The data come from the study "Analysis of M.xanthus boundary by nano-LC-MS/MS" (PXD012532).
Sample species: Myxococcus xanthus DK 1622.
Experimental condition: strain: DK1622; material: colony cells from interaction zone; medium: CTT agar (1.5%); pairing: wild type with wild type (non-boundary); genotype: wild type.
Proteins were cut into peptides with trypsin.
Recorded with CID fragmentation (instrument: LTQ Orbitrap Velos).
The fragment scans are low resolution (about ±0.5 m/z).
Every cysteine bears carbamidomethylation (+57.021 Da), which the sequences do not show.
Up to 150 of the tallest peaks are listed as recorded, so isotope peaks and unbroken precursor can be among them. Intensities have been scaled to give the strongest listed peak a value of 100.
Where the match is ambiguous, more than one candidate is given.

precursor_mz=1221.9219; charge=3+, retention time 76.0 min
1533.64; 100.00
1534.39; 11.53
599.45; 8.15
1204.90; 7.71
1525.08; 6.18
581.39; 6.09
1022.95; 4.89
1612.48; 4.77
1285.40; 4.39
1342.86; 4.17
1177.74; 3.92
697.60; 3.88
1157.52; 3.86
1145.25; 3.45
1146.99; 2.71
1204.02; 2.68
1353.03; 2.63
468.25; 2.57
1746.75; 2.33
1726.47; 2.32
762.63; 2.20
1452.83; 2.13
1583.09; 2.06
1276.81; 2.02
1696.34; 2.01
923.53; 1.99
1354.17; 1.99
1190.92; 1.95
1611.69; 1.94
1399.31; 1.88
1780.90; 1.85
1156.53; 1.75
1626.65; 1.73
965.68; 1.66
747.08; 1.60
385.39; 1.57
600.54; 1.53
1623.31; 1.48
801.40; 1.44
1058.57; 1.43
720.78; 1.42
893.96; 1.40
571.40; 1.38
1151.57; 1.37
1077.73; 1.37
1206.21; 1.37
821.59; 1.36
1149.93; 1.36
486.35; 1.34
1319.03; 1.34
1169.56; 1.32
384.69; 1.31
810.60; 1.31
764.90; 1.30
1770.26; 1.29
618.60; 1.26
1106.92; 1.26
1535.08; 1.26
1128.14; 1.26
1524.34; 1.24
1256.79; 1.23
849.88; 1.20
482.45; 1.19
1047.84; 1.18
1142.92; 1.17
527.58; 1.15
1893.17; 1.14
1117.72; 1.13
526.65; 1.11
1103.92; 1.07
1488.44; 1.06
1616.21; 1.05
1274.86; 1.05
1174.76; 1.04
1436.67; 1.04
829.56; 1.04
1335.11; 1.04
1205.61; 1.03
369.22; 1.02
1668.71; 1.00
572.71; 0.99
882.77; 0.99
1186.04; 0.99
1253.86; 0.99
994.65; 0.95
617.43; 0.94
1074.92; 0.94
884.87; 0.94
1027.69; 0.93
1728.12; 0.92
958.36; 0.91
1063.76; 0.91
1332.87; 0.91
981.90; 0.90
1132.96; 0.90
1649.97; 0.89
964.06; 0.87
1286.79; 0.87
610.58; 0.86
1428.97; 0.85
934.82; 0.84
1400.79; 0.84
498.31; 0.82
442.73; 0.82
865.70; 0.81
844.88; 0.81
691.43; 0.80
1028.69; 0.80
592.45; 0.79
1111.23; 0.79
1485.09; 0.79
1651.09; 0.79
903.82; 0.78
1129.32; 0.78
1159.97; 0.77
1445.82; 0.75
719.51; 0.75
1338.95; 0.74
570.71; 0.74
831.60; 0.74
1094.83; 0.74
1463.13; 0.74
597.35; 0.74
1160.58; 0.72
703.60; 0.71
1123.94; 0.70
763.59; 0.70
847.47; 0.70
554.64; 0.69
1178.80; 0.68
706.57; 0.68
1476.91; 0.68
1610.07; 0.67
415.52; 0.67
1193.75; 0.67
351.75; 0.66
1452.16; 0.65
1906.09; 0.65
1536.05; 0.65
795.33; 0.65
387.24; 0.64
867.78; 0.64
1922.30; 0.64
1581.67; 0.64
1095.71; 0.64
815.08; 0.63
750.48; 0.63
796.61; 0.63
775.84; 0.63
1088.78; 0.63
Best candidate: LTDLGVPASQLGTVGYGETRPVNSASSEDAWSENR (90%)
Modifications: none
Calculated mass: 3662.7449 Da
Explained intensity: 42%
Bonds covered: 6 of 34
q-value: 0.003
Protein: OmpA family protein (MXAN_5152, Q1D218)
Precursor neutral mass: 3662.744 Da
Order taken from the database: L1-G5, P7-L11, G12-V14, G15-V22, N23-D29, A30-R35
Fragment ions:
m/z 1533.64: y29++
m/z 599.45: b6
m/z 581.39: b6-H2O
m/z 1022.95: y29+++
m/z 1285.40: y24++
m/z 1353.03: b14
m/z 762.63: y6
m/z 1452.83: y13
m/z 1583.09: y30++
m/z 1354.17: b14 isotope
m/z 600.54: b6 isotope
m/z 763.59: y6 isotope